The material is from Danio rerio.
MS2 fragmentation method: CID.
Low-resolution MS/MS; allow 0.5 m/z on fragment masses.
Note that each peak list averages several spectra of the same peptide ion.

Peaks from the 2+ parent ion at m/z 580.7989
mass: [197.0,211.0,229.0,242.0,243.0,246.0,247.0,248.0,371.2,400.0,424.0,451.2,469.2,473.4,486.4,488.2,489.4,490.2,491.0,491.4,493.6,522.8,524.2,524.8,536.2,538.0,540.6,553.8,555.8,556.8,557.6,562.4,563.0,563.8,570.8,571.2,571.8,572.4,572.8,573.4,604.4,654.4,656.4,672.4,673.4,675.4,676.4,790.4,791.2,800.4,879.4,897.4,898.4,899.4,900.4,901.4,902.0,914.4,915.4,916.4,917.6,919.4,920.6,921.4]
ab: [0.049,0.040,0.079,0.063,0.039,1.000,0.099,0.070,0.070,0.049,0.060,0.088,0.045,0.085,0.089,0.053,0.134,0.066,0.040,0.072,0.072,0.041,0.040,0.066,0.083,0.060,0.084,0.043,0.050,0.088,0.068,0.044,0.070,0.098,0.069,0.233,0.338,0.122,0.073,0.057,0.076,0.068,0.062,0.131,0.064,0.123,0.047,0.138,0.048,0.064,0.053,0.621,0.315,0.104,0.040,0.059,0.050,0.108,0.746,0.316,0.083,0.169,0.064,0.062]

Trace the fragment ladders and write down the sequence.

Neutral mass 1159.583 Da (precursor m/z 580.7989, 2+).

y series, read from the C-terminus, starting from water plus a proton (19.018):
y2 246.0: +227.0 = perhaps A + R, or K/Q + V, or L/I + N (order unknown)
y4 489.4: +243.4 = perhaps D + K/Q, or E + N, or G + W, or R + S (order unknown)
y5 604.4: +115.0 = D
y6 675.4: +71.0 = A
y7 790.4: +115.0 = D
y8 919.4: +129.0 = E
Gap from the last y ion to MH+: 241.2 = perhaps K/Q + L/I (order unknown)

b-ion series, N-terminus onward, starting at 1.007 (a proton):
b? 371.2: +370.2 = a gap, not read here
b? 486.4: +115.2 = D
b? 672.4: +186.0 = perhaps W, or A + D, or E + G, or S + V (order unknown)
b? 800.4: +128.0 = K/Q
b? 915.4: +115.0 = D
Gap from the last b ion to MH+ - H2O: 227.2 = perhaps A + R, or K/Q + V, or L/I + N (order unknown)

Result: (241.2 Da)EDAD(K/Q)D(227.0 Da), incomplete where a mass is shown.

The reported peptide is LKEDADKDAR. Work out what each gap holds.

- LK: calculated 241.179, observed 241.2
- AR: calculated 227.138, observed 227.0
The peptide's calculated mass is 1159.583 Da.

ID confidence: 99%
Assigned peaks: 246.0 y2 | 489.4 y4 | 604.4 y5 | 675.4 y6 | 790.4 y7 | 919.4 y8 | 371.2 b3 | 486.4 b4 | 672.4 b6 | 800.4 b7 | 915.4 b8 | 901.4 y8-H2O | 451.2 y8-H2O(2+) | 469.2 b4-NH3 | 654.4 b6-H2O | 897.4 b8-H2O | 571.8 p-H2O(2+) | 673.4 b6 iso1 | 676.4 y6 iso1 | 898.4 b8-H2O iso1 | 916.4 b8 iso1 | 920.6 y8 iso1